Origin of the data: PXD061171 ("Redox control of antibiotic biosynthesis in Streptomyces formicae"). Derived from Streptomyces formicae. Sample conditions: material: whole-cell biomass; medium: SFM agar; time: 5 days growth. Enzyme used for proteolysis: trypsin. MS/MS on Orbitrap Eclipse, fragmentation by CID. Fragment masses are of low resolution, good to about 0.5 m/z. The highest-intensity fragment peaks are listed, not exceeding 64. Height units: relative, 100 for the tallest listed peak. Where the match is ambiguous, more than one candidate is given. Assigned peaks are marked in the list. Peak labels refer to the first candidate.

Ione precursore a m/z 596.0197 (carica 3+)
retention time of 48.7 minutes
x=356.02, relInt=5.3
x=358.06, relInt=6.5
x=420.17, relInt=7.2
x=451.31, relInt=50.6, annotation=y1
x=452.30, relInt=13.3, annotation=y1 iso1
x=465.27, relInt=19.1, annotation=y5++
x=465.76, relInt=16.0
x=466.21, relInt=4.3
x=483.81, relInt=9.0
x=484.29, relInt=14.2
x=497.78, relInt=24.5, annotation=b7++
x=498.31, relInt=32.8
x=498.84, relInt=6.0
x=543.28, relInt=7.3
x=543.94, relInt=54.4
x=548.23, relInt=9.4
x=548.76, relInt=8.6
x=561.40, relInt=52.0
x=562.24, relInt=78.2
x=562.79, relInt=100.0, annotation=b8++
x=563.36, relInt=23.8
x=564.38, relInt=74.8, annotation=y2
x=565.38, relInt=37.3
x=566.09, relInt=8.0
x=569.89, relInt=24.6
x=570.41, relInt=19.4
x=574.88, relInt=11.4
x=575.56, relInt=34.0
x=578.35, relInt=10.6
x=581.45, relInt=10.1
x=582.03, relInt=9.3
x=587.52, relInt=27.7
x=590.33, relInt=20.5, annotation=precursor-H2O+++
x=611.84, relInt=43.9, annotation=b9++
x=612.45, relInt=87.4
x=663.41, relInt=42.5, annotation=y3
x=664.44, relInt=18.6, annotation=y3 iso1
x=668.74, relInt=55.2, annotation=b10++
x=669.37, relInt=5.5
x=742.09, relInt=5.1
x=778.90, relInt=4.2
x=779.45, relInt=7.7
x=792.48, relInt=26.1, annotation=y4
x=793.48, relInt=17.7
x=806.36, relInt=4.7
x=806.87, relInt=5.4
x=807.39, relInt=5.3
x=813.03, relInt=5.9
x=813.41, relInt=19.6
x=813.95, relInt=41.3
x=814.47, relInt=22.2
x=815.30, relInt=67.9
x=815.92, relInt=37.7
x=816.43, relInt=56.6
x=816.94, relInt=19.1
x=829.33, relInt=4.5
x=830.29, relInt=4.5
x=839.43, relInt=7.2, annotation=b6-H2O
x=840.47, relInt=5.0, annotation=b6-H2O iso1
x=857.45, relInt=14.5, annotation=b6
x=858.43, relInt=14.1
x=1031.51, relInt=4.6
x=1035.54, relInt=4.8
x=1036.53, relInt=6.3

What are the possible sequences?
[TMTpro]-HSGASLHEVIK[TMTpro], confident